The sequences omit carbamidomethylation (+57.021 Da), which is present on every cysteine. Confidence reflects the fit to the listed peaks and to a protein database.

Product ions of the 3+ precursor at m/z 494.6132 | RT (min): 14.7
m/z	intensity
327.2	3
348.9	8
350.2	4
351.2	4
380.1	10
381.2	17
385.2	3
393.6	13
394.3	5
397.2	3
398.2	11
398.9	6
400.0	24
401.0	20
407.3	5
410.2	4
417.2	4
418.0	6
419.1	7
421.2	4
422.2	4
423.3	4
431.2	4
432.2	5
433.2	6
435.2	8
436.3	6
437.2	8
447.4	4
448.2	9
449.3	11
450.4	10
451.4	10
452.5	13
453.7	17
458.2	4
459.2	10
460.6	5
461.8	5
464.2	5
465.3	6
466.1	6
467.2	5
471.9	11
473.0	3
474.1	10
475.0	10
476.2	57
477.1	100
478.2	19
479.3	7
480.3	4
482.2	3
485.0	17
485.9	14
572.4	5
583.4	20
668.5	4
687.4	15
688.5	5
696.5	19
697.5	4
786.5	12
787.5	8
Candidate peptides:
  VIQELLVDYYVK 90%
Error: +0.0 ppm | Protein's organism: Mus musculus
Interpreted peaks:
398.2 → b_7²⁺
572.4 → y_4
583.4 → b_5
687.4 → y_5
688.5 → y_5+i
696.5 → b_6
697.5 → b_6+i
786.5 → y_6
787.5 → y_6+i

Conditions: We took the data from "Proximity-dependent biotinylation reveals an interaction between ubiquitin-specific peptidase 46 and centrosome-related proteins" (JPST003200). The biological source of the sample is Mus musculus. The sample: strain: Neuro2a; material: cells; treatment: biotin; extract: streptavidin pull-down, SDS-PAGE gel slice, in-gel trypsin digest; method: nanoLC C18, LTQ-Orbitrap Velos Pro, data-dependent CID. The sample was digested using trypsin. Expect fragment mass errors of up to 0.5 m/z.